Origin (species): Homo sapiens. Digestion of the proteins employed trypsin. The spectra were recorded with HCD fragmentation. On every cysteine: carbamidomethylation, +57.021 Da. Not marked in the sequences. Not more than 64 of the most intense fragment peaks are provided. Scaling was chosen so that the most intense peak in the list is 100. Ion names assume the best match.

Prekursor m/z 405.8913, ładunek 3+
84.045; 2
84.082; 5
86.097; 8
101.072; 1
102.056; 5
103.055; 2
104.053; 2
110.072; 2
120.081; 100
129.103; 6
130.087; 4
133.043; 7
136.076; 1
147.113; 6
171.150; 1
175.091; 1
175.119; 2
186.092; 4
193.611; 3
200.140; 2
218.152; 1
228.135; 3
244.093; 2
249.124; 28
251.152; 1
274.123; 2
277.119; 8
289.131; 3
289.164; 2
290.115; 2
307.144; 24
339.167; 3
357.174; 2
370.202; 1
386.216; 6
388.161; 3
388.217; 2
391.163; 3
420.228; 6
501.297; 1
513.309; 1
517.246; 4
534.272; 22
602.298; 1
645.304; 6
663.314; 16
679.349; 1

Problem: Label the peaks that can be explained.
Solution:
immonium E-H2O 84.045
immonium L/I 86.097
immonium E 102.056
immonium H 110.072
y1 175.119
y4^2 193.611
y5-H2O^2 249.124
b2 251.152
y3 289.164
b3-H2O 370.202
y4 386.216
b3 388.217
b4 501.297
y6 602.298

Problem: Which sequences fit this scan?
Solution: IHHLLSEPGGR, confident, 99%

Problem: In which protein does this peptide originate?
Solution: Golgin subfamily A member 8S (GOLGA8S, H3BPF8), residues 498 to 508; it is shared, with other genes numbering 5.

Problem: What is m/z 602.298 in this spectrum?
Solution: m/z 602.298 = y6; the last 6 residues (SEPGGR), charge 1+.